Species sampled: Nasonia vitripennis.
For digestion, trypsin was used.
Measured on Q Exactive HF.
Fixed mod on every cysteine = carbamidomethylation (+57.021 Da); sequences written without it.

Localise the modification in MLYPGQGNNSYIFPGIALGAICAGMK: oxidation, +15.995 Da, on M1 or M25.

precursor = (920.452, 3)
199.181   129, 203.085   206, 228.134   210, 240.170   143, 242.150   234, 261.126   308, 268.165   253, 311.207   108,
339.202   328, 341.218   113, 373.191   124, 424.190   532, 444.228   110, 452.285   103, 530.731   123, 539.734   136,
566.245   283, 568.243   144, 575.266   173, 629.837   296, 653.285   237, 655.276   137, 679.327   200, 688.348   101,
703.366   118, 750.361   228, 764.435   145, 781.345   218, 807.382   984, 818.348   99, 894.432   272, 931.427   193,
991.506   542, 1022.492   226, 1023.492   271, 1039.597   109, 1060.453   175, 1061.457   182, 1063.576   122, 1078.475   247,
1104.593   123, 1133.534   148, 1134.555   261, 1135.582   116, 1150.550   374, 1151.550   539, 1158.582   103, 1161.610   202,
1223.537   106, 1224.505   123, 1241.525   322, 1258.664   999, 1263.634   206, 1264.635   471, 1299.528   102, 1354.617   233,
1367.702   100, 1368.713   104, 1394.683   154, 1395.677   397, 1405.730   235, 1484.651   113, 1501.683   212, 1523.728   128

The modification lies on M1, hence M[+15.9949]LYPGQGNNSYIFPGIALGAICAGMK. The ion evidence from y8 at 807.382, y10 at 991.506 and y13 at 1258.664 matches a modified M1 and not a modification on M25.

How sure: very strong
Annotation:
  242.150 internal GIA
  261.126 b2
  268.165 internal PGI
  339.202 internal PGIA
  424.190 b3
  452.285 internal PGIAL
  566.245 y5
  629.837 y13^2
  679.327 y6
  703.366 y14^2
  750.361 y7
  807.382 y8
  991.506 y10
  1060.453 b10-18
  1061.457 b10-18+i
  1078.475 b10
  1104.593 y11
  1161.610 y12
  1224.505 b11-17
  1241.525 b11
  1258.664 y13
  1354.617 b12
  1405.730 y14
  1484.651 b13-17
  1501.683 b13
Likely also present: AMLQMIQQLQSDFER, 2+, precursor 919.45. Ions: b2 203.085, b4 444.228, b5 575.266, y5 653.285, b6 688.348, y6 781.345, y7 894.432, y8 1022.492, y9 1150.550, y10 1263.634